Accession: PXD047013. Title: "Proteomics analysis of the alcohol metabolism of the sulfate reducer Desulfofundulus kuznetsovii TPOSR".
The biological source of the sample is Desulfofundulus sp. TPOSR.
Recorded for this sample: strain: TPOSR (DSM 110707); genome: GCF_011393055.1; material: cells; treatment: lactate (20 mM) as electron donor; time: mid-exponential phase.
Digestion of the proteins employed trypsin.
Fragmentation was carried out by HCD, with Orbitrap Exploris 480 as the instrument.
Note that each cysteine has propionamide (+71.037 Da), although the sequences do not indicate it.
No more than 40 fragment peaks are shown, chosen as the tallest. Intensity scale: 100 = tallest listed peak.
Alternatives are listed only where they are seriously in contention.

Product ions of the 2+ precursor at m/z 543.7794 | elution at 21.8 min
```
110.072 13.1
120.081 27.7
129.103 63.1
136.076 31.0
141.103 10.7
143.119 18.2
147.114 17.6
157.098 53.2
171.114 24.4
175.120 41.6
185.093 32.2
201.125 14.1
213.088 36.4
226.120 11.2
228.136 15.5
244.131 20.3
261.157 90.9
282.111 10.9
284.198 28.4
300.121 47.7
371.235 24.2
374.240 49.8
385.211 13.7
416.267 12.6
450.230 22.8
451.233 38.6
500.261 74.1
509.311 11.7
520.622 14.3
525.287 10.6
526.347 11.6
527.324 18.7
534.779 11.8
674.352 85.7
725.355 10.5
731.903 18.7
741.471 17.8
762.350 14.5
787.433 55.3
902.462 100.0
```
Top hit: SPDLEEQLR (99%)
Modifications: none
Formula: C45H75N13O18
Error: +8.2 ppm
Backbone bonds with an ion: 6 of 8
Protein: UTP--glucose-1-phosphate uridylyltransferase (SAMN02745219_02181, A0A1M6I1H1)
Neutral mass: 1085.544 Da
Residues whose order the peaks leave open: Q7-L8
Peak labels:
```
110.072 13.1 = ?
120.081 27.7 = ?
129.103 63.1 = ?
136.076 31.0 = ?
141.103 10.7 = ?
143.119 18.2 = ?
147.114 17.6 = ?
157.098 53.2 = a2
171.114 24.4 = ?
175.120 41.6 = y1
185.093 32.2 = b2
201.125 14.1 = ?
213.088 36.4 = int. PD
226.120 11.2 = ?
228.136 15.5 = ?
244.131 20.3 = ?
261.157 90.9 = ?
282.111 10.9 = b3-H2O
284.198 28.4 = ?
300.121 47.7 = b3
371.235 24.2 = ?
374.240 49.8 = ?
385.211 13.7 = y6-H2O^2
416.267 12.6 = y3
450.230 22.8 = ?
451.233 38.6 = ?
500.261 74.1 = y8^2
509.311 11.7 = ?
520.622 14.3 = ?
525.287 10.6 = ?
526.347 11.6 = ?
527.324 18.7 = ?
534.779 11.8 = ?
674.352 85.7 = y5
725.355 10.5 = ?
731.903 18.7 = ?
741.471 17.8 = ?
762.350 14.5 = ?
787.433 55.3 = y6
902.462 100.0 = y7
```